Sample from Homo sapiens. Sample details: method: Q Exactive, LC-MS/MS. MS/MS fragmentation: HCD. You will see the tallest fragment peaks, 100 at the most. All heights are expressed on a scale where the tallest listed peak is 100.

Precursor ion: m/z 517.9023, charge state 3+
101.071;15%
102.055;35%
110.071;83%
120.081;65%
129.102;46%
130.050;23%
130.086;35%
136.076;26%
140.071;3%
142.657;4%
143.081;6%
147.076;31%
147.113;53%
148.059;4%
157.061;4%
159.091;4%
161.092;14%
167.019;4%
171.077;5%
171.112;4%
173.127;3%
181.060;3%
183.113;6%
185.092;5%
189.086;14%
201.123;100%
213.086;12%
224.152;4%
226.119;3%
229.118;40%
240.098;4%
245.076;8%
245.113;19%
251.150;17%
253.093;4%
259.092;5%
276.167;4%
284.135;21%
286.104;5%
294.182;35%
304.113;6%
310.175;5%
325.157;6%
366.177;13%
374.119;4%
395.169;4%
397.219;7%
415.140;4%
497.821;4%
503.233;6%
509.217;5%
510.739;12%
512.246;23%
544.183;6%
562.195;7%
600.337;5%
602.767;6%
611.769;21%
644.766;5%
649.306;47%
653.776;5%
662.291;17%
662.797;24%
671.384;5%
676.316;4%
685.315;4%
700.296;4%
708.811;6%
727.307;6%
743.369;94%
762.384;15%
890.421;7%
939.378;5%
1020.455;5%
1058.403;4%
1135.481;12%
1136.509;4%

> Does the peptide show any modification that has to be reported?
The answer is no.

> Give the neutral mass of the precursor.
The calculation (m/z − 1.00728) × 3 returns 1550.685 Da.

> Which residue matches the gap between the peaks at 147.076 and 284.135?
The peaks are 137.059 apart, matching histidine (H) with residue mass 137.059.

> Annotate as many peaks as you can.
mz,ion
147.076,y1
284.135,y2
397.219,y3
512.246,y4
649.306,y5
325.157,y5++
762.384,y6
510.739,y8++
611.769,y10++
662.291,y11++
229.118,b2
130.050,y1-NH3
602.767,y10-H2O++
653.776,y11-NH3++
201.123,a2
286.104,int. TSD-H2O
304.113,int. TSD
366.177,int. IHD
374.119,int. DEE
503.233,int. HDLH
101.071,immonium Q
102.055,immonium E
110.071,immonium H
662.797,y11++ M+1

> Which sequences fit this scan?
1) VETSDEEIHDLHQ (99%)

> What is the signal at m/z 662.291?
The peak at m/z 662.291 is assigned to y11++, which represents the last 11 residues (TSDEEIHDLHQ), charge 2+.

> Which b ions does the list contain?
b2.

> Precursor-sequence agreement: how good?
The calculated m/z is 517.9022, so the error is +0.1 ppm.

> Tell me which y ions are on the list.
y1, y2, y3, y4, y5, y6, y8, y10 and y11.